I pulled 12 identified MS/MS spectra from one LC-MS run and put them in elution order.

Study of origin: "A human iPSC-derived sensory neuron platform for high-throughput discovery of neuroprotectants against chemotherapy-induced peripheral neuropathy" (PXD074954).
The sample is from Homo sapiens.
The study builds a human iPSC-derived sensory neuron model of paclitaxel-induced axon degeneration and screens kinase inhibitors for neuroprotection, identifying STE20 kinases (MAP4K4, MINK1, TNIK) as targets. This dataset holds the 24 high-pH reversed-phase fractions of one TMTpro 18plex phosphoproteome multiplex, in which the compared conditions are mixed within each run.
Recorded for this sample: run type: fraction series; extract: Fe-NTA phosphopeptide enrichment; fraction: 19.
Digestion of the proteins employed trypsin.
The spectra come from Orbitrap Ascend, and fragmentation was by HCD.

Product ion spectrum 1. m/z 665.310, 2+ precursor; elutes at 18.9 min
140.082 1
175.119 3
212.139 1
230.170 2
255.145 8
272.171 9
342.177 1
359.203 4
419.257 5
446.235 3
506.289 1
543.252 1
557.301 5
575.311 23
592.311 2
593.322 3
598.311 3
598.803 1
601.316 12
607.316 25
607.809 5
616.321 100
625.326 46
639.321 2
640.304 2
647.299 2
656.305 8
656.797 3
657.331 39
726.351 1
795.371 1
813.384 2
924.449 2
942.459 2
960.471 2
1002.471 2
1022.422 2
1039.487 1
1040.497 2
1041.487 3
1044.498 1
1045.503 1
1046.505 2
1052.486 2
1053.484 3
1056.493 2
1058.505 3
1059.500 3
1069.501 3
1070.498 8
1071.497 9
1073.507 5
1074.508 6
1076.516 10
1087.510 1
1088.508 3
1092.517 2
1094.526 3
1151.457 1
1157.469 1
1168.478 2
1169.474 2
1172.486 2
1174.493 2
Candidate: (tmtpro)-NSS(ph)PNSSPR
Probability correct: 99%
Explained peaks:
- y1, 175.119
- y2-NH3, 255.145
- y2, 272.171
- y3-NH3, 342.177
- y3, 359.203
- b1, 419.257
- y4, 446.235
- b2, 506.289
- y5-NH3, 543.252
- b3-H3PO4, 575.311
- precursor-H3PO4++, 616.321
- y6-H2O, 639.321
- y6-NH3, 640.304
- precursor-H2O++, 656.305
- precursor-NH3++, 656.797
- y6, 657.331
- y7-H3PO4, 726.351
- y8-H3PO4, 813.384
- b7-H3PO4, 960.471

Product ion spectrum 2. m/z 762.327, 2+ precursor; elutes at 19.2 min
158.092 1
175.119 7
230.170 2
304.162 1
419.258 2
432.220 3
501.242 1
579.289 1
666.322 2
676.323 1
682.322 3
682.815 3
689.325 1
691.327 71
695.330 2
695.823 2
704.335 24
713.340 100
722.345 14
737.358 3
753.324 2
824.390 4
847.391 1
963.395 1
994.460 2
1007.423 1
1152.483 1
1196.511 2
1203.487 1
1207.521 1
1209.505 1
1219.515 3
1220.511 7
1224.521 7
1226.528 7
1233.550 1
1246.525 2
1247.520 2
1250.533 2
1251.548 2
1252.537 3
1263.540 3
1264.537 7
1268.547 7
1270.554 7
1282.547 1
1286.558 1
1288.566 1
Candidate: (tmtpro)-NC(cam)SASTS(ph)QER
Probability correct: 90%
Close rivals: (tmtpro)-NC(cam)SAST(ph)SQER (confidence 5%)
Too few site-determining ions to place the modification firmly.
Explained peaks for the first candidate:
- y1-NH3, 158.092
- y1, 175.119
- y2, 304.162
- b1, 419.258
- y3, 432.220
- y4-H3PO4, 501.242
- b2, 579.289
- b3, 666.322
- y6-H3PO4, 689.325
- precursor-H3PO4++, 713.340
- b4, 737.358
- precursor-H2O++, 753.324
- b5, 824.390
- y8-H3PO4, 847.391
- b7-H3PO4, 994.460
- y9-H3PO4, 1007.423

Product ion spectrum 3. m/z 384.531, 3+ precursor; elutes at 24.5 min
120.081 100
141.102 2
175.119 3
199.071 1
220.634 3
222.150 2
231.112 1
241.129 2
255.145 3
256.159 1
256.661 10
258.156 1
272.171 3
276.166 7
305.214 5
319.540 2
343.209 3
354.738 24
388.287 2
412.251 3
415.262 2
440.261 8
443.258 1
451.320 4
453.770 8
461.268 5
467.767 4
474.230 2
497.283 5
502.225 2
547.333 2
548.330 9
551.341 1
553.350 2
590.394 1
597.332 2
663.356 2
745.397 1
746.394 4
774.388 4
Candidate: (tmtpro)-T(ph)PEPAPR
Probability correct: 90%
Explained peaks:
- y1, 175.119
- y4++, 220.634
- y2-NH3, 255.145
- y2, 272.171
- whole tag, 305.214
- y3, 343.209
- y4, 440.261

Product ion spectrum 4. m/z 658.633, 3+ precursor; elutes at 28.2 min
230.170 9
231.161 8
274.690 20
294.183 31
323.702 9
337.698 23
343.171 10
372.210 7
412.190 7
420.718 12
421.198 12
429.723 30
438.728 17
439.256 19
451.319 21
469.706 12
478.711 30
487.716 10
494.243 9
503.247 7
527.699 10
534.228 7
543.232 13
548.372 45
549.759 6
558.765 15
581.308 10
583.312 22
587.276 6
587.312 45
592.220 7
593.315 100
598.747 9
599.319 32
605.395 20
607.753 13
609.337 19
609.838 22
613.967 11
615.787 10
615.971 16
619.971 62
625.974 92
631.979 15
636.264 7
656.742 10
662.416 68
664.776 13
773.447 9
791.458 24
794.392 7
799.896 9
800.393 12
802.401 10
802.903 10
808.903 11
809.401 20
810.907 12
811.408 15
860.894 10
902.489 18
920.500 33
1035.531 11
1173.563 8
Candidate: (tmtpro)-RGS(ph)SS(ph)DEEGGPK(tmtpro)
Probability correct: 90%
Close rivals: (tmtpro)-RGS(ph)S(ph)SDEEGGPK(tmtpro) (confidence 5%)
Too few site-determining ions to place the modification firmly.
Explained peaks for the first candidate:
- b1++, 231.161
- y2++, 274.690
- b3-H3PO4++, 294.183
- b4-H3PO4++, 337.698
- b3++, 343.171
- b5-H3PO4++, 421.198
- y1, 451.319
- b6-H3PO4++, 478.711
- b6++, 527.699
- b7-H3PO4++, 543.232
- y2, 548.372
- b7++, 592.220
- y3, 605.395
- b8-H3PO4++, 607.753
- precursor-H3PO4+++, 625.974
- b9-H3PO4++, 636.264
- b8++, 656.742
- y4, 662.416
- b10-H3PO4++, 664.776
- y5-H2O, 773.447
- y5, 791.458
- y6-H2O, 902.489
- y6, 920.500
- y7, 1035.531

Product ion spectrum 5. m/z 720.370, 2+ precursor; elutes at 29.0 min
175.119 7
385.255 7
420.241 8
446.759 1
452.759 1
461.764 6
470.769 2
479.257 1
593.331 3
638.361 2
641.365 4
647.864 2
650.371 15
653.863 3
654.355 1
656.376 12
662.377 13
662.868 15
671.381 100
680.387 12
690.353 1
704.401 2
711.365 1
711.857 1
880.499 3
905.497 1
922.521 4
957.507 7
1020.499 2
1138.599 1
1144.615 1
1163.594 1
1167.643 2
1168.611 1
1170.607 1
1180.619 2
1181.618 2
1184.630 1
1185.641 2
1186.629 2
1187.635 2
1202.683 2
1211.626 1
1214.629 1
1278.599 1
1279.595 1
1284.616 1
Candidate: (tmtpro)-DQRPSS(ph)PIR
Probability correct: 90%
Close rivals: (tmtpro)-DQRPS(ph)SPIR (confidence 10%)
Too few site-determining ions to place the modification firmly.
Explained peaks for the first candidate:
- y1, 175.119
- y3, 385.255
- b1, 420.241
- y8-H3PO4++, 461.764
- b6-H3PO4++, 479.257
- y6-H3PO4, 638.361
- precursor-H3PO4++, 671.381
- b3, 704.401
- precursor-H2O++, 711.365
- precursor-NH3++, 711.857
- y8-H3PO4, 922.521
- b6-H3PO4, 957.507
- y8, 1020.499
- b8-H3PO4, 1167.643

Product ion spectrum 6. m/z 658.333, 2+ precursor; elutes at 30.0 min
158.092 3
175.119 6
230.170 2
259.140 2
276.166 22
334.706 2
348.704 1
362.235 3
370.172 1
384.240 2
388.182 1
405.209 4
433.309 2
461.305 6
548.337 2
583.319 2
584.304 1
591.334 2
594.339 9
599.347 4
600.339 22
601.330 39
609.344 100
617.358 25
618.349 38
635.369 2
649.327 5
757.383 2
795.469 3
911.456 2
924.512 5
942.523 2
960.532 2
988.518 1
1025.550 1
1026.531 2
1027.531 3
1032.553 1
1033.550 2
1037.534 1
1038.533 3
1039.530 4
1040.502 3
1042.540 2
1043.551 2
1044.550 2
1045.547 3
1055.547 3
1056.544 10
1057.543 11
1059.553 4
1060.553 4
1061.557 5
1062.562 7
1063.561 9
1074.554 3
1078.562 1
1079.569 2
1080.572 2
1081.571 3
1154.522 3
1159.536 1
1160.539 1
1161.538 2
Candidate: (tmtpro)-GVSS(ph)PVETR
Probability correct: 99%
Explained peaks:
- y1-NH3, 158.092
- y1, 175.119
- y2-NH3, 259.140
- y2, 276.166
- b1, 362.235
- y3-NH3, 388.182
- y3, 405.209
- a2, 433.309
- b2, 461.305
- b3, 548.337
- y5-H2O, 583.319
- y5-NH3, 584.304
- y5, 601.330
- precursor-H3PO4++, 609.344
- b4-H3PO4, 617.358
- precursor-H2O++, 649.327
- y7-H3PO4, 757.383
- b6, 911.456
- b7-H3PO4, 942.523
- b7, 1040.502

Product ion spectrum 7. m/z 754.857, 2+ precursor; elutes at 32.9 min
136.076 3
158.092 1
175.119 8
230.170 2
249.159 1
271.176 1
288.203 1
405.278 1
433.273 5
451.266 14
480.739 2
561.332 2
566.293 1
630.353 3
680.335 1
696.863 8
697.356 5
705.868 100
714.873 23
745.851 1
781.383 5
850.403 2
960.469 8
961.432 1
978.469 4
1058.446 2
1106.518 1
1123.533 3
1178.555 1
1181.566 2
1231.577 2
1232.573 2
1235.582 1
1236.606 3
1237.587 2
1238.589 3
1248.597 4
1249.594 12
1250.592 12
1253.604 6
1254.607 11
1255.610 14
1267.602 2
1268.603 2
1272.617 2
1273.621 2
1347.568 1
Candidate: (tmtpro)-QQS(ph)TNDYIR
Probability correct: 98%
Explained peaks:
- Y immonium, 136.076
- y1-NH3, 158.092
- y1, 175.119
- y2-NH3, 271.176
- y2, 288.203
- a1, 405.278
- b1, 433.273
- y3, 451.266
- b2, 561.332
- y4, 566.293
- b3-H3PO4, 630.353
- y5, 680.335
- precursor-H3PO4++, 705.868
- precursor-H2O++, 745.851
- y6, 781.383
- y7-H3PO4, 850.403
- b6-H3PO4, 960.469
- y8-H3PO4, 978.469
- b6, 1058.446
- b7-H3PO4, 1123.533
- b8-H3PO4, 1236.606

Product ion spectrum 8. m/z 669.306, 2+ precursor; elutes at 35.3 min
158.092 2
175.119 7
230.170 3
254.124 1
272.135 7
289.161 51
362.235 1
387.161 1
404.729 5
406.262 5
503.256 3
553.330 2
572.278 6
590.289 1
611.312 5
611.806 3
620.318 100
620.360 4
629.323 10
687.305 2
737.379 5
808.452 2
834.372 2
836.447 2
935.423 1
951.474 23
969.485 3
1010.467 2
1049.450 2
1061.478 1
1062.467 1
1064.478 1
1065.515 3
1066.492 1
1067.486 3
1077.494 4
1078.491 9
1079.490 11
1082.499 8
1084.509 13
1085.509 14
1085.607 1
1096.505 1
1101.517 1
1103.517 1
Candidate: (tmtpro)-TFDS(ph)VDNR
Probability correct: 99%
Explained peaks:
- y1-NH3, 158.092
- y1, 175.119
- y2-NH3, 272.135
- y2, 289.161
- y3-NH3, 387.161
- b1, 406.262
- y4, 503.256
- b2, 553.330
- y5-H3PO4, 572.278
- precursor-H3PO4++, 620.318
- y6-H3PO4, 687.305
- b4-H3PO4, 737.379
- y7-H3PO4, 834.372
- b5-H3PO4, 836.447
- b6-H3PO4, 951.474
- b6, 1049.450
- b7-H3PO4, 1065.515

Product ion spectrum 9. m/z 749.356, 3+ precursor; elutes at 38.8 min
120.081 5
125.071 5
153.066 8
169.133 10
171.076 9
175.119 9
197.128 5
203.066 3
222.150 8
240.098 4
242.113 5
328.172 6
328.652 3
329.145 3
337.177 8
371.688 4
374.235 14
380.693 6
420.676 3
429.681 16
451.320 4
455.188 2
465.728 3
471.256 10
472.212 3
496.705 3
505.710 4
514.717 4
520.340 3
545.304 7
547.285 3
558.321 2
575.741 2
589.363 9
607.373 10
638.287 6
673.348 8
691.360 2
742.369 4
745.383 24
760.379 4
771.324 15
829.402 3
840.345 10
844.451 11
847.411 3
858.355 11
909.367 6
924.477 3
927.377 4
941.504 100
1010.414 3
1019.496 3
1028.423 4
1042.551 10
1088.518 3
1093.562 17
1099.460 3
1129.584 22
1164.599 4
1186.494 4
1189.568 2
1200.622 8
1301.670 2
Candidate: (tmtpro)-S(ph)PSDSSTASTPVAEQIER
Probability correct: 99%
Explained peaks:
- internal-PV-CO, 169.133
- y1, 175.119
- internal-PV, 197.128
- internal-SD, 203.066
- internal-AEQ, 329.145
- y8++, 471.256
- b1, 472.212
- y4, 545.304
- b3-H3PO4, 558.321
- b3-H2O, 638.287
- b4-H3PO4, 673.348
- y6, 745.383
- b5-H3PO4, 760.379
- b4, 771.324
- b5-H2O, 840.345
- y7, 844.451
- b6-H3PO4, 847.411
- b5, 858.355
- y8-NH3, 924.477
- b6-H2O, 927.377
- y8, 941.504
- b8-H3PO4, 1019.496
- b7-H2O, 1028.423
- y9, 1042.551
- b8-H2O, 1099.460
- y10, 1129.584
- b9-H2O, 1186.494
- y11, 1200.622
- y12, 1301.670

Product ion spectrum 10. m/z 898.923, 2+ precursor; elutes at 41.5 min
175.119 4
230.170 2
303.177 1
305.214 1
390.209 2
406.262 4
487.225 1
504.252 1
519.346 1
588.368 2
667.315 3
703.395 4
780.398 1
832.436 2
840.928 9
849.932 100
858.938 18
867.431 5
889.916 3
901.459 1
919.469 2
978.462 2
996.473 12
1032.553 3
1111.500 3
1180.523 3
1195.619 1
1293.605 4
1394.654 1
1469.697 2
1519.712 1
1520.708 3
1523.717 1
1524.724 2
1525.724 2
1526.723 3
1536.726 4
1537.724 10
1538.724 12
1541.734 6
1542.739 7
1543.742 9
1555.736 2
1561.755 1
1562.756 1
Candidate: (tmtpro)-TLS(ph)DESIYNSQR
Probability correct: 99%
Explained peaks:
- y1, 175.119
- y2, 303.177
- whole tag, 305.214
- y3, 390.209
- b1, 406.262
- y4-NH3, 487.225
- y4, 504.252
- b2, 519.346
- b3-H3PO4, 588.368
- y5, 667.315
- b4-H3PO4, 703.395
- y6, 780.398
- b5-H3PO4, 832.436
- precursor-H3PO4++, 849.932
- y7, 867.431
- precursor-H2O++, 889.916
- b6-H3PO4, 919.469
- y8-H2O, 978.462
- y8, 996.473
- b7-H3PO4, 1032.553
- y9, 1111.500
- y10-H3PO4, 1180.523
- b8-H3PO4, 1195.619

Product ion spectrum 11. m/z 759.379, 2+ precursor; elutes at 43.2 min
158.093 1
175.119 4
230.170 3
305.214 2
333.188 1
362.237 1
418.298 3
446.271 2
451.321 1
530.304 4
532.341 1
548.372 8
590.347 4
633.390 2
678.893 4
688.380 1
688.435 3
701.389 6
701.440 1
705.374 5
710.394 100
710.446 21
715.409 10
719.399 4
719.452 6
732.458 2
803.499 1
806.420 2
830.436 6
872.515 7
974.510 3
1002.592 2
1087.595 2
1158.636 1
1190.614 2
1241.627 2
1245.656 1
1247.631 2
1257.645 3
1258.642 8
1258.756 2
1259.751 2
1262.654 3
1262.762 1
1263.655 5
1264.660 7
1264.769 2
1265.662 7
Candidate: (tmtpro)-GLDDTVS(ph)IASR
Probability correct: 95%
Explained peaks:
- y1-NH3, 158.093
- y1, 175.119
- whole tag, 305.214
- y3, 333.188
- b1, 362.237
- y4, 446.271
- b3, 590.347
- b4, 705.374
- precursor-H3PO4++, 710.394
- y7-H3PO4, 715.409
- b5, 806.420
- y8-H3PO4, 830.436
- b7-H3PO4, 974.510
- b8-H3PO4, 1087.595
- b9-H3PO4, 1158.636
- b10-H3PO4, 1245.656

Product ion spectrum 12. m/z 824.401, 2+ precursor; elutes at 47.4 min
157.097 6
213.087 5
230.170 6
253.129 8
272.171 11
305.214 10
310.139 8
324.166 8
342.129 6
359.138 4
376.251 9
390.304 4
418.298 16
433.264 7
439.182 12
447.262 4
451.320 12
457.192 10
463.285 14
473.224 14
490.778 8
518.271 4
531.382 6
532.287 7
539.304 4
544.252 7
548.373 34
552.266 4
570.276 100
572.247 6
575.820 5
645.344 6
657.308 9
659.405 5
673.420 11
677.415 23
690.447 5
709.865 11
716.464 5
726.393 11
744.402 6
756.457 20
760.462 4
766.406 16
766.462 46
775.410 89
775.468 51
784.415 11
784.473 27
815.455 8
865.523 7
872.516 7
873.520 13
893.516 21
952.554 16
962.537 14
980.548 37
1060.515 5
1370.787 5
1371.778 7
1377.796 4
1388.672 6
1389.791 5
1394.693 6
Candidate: (tmtpro)-ASPLT(ph)HSPPDEL
Probability correct: 98%
Explained peaks:
- internal-PD, 213.087
- whole tag, 305.214
- internal-PPD, 310.139
- internal-PDE, 342.129
- b1, 376.251
- internal-PPDE, 439.182
- b6-H3PO4++, 447.262
- b2, 463.285
- y4, 473.224
- b7-H3PO4++, 490.778
- b8-H3PO4++, 539.304
- y5-H2O, 552.266
- y5, 570.276
- b10-H3PO4++, 645.344
- y6, 657.308
- b4, 673.420
- b11-H3PO4++, 709.865
- b5-H3PO4, 756.457
- precursor-H3PO4++, 775.410
- b6-H3PO4, 893.516
- b7-H3PO4, 980.548
- b7-H2O, 1060.515